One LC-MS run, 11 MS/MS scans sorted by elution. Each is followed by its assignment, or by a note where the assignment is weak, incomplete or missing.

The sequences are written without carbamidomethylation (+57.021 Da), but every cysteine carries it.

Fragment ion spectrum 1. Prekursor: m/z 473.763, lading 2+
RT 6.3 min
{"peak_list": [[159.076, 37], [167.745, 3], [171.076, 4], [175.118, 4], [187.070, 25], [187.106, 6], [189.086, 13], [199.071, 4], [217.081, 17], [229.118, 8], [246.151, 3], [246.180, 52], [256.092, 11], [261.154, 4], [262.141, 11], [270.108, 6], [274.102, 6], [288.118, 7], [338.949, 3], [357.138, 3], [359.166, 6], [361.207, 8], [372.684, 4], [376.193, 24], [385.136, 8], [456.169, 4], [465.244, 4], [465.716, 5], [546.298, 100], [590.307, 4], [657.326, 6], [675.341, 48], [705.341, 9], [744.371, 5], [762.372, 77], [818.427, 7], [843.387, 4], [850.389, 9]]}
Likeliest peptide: no confident match
Measured neutral mass: 945.511 Da

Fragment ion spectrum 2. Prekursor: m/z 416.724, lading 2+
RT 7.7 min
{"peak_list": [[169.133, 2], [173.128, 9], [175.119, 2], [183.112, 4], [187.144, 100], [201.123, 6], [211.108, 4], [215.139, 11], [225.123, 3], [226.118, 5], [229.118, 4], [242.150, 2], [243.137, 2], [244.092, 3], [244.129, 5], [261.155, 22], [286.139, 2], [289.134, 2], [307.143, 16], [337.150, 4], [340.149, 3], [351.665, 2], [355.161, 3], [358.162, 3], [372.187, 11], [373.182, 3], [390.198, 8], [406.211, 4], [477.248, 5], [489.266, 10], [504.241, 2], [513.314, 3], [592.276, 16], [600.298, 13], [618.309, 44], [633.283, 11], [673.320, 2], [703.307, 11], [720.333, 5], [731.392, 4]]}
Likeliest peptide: TIEVENK
ID confidence: probable, 95%
Modifications: none | Chemical formula: C35H61N9O14 | Source protein: GTP-binding protein YPT32/YPT11 (YPT32, P51996) | Taxon: Saccharomyces cerevisiae | Measured neutral mass: 831.433 Da
Identified fragments:
a(2): 187.14
internal EV-CO: 201.12
internal EV-H2O: 211.11
b(2): 215.14
internal EV: 229.12
internal EN: 244.09
y(2)-NH3: 244.13
y(2): 261.16
internal EVE-H2O: 340.15
internal EVE: 358.16
y(3)-H2O: 372.19
y(3): 390.20
y(4): 489.27
y(5)-H2O: 600.30
y(5): 618.31
y(6): 731.39
Probably mixed in: LQDAVCK, 2+, precursor 417.21. Ions: b(2) 242.15, y(2) 307.14, y(3) 406.21, y(4) 477.25, y(5) 592.28, y(6) 720.33

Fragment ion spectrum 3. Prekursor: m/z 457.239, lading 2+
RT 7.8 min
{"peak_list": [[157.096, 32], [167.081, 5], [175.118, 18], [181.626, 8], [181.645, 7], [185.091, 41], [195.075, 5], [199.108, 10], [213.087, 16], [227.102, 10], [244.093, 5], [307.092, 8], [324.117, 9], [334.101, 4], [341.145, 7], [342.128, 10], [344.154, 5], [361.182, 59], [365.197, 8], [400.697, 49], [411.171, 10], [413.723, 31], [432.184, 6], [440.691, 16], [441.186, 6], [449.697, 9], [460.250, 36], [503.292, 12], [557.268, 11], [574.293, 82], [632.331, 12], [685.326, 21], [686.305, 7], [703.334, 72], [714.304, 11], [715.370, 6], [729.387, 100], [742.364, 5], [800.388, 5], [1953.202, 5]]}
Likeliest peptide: SPPEQVTR
ID confidence: probable, 90%
Modifications: none | Chemical formula: C38H64N12O14 | Source protein: AP-2 complex subunit beta (APL1, P27351) | Taxon: Saccharomyces cerevisiae | Measured neutral mass: 912.463 Da
Identified fragments:
a(2): 157.10
b(2)-H2O: 167.08
y(1): 175.12
b(2): 185.09
y(6)++: 365.20
y(7)++: 413.72
y(4): 503.29
y(5): 632.33
y(6): 729.39

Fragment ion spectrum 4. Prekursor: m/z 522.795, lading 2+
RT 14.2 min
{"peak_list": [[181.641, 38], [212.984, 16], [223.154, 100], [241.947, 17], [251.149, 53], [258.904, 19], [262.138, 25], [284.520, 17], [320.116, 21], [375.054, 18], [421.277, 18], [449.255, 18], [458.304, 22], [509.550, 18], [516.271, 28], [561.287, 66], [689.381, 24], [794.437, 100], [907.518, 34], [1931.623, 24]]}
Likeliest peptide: HLLTIYER
ID confidence: possible, 55%
Measured neutral mass: 1043.575 Da
Identified fragments:
a(2): 223.15
b(2): 251.15
y(6): 794.44
y(7): 907.52

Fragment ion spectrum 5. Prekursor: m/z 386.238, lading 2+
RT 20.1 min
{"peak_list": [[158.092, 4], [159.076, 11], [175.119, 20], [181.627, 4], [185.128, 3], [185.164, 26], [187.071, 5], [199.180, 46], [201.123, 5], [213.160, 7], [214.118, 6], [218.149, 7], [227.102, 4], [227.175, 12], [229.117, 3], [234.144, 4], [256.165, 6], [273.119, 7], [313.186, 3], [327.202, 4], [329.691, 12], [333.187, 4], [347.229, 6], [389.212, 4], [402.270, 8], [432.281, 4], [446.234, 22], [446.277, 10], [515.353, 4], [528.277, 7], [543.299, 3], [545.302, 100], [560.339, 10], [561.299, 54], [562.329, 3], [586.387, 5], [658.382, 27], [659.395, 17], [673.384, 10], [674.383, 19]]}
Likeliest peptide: IIVGVDR
ID confidence: probable, 90%
Modifications: none | Chemical formula: C34H62N10O10 | Source protein: Alpha,alpha-trehalose-phosphate synthase [UDP-forming] 56 kDa subunit (TPS1, Q00764) | Taxon: Saccharomyces cerevisiae | Measured neutral mass: 770.461 Da
Identified fragments:
y(1)-NH3: 158.09
y(1): 175.12
internal IV-CO: 185.16
a(2): 199.18
internal IV: 213.16
b(2): 227.18
internal VGV: 256.17
y(2)-NH3: 273.12
y(6)++: 329.69
y(3): 389.21
y(4): 446.23
y(5)-NH3: 528.28
y(5): 545.30
y(6): 658.38

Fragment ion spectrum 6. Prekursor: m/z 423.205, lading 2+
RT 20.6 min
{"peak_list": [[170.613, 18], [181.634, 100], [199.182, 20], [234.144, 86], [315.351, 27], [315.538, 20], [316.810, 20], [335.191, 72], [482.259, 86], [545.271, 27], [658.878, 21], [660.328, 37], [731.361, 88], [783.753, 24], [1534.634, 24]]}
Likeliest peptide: ESFFTSK
ID confidence: likely, 80%
Measured neutral mass: 844.395 Da
Identified fragments:
y(2): 234.14
y(3): 335.19
y(4): 482.26

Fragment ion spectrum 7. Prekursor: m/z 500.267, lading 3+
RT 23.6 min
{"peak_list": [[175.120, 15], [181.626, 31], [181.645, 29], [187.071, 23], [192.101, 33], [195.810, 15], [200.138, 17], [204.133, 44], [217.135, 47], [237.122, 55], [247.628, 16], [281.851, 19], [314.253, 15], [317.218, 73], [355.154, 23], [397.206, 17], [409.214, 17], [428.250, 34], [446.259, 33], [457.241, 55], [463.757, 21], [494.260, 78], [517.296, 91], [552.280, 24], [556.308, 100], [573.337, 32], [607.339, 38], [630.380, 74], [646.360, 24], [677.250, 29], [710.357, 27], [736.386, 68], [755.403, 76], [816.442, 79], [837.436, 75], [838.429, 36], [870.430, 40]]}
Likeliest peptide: unassigned
Measured neutral mass: 1497.779 Da

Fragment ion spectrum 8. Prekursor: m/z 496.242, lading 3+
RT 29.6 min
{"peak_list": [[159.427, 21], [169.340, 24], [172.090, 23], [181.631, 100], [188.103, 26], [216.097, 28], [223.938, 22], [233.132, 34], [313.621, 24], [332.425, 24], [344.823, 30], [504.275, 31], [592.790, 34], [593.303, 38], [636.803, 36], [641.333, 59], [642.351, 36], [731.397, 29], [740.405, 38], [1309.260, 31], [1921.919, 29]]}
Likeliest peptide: unidentified
Measured neutral mass: 1485.704 Da

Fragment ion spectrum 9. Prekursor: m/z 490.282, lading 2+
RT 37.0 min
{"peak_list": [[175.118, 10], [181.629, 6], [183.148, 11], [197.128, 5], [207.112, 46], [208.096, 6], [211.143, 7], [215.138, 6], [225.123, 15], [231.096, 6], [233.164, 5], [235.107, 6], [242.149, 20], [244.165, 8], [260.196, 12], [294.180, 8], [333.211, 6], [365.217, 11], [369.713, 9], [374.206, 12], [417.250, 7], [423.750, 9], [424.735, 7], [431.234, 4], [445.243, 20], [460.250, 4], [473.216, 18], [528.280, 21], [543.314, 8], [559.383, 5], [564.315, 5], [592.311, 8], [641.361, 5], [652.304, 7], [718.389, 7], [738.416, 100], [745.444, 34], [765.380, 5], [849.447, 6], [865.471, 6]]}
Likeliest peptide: LQPIYAFK
ID confidence: probable, 90%
Modifications: none | Chemical formula: C49H74N10O11 | Source protein: Maintenance of telomere capping protein 5 (MTC5, Q03897) | Taxon: Saccharomyces cerevisiae | Measured neutral mass: 978.549 Da
Identified fragments:
b(2)-NH3: 225.12
b(2): 242.15
y(2): 294.18
y(3): 365.22
y(6)++: 369.71
internal PIY: 374.21
internal PIYA: 445.24
y(4): 528.28
internal PIYAF: 592.31
y(5): 641.36
y(6): 738.42
y(7)-NH3: 849.45

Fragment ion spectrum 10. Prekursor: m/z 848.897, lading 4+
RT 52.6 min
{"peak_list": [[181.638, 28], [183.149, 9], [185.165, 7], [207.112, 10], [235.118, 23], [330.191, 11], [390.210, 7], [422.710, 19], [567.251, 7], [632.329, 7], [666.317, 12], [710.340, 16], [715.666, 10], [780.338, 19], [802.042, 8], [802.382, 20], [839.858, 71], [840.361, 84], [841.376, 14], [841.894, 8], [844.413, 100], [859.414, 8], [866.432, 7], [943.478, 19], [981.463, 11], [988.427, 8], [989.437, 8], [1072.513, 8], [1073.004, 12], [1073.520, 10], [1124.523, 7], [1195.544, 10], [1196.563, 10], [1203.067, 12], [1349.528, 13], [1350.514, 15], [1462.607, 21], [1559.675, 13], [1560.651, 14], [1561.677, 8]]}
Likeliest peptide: not identified
Measured neutral mass: 3391.559 Da
A peptide near this m/z would explain some peaks: DSHNLVSLDVDYDQVPDEIQSR, 3+, precursor 848.73. Ions: y(3) 390.21, b(5) 567.25, b(6) 666.32, y(7) 844.41, b(8) 866.43, y(8) 943.48, b(9) 981.46

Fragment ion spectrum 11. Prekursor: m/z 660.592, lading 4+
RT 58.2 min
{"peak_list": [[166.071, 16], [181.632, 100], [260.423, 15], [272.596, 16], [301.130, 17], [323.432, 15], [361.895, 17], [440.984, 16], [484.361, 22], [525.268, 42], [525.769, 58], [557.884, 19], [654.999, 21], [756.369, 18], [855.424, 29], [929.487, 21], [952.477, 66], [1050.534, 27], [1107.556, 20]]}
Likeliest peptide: unassigned
Measured neutral mass: 2638.339 Da

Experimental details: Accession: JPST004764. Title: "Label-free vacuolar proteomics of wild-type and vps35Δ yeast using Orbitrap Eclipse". The sample is from Saccharomyces cerevisiae. Sample conditions: strain: BY4741; material: isolated vacuoles; genotype: vps35 deletion; time: stationary phase. Protein digestion was performed with trypsin. MS/MS on Orbitrap Eclipse, fragmentation by HCD.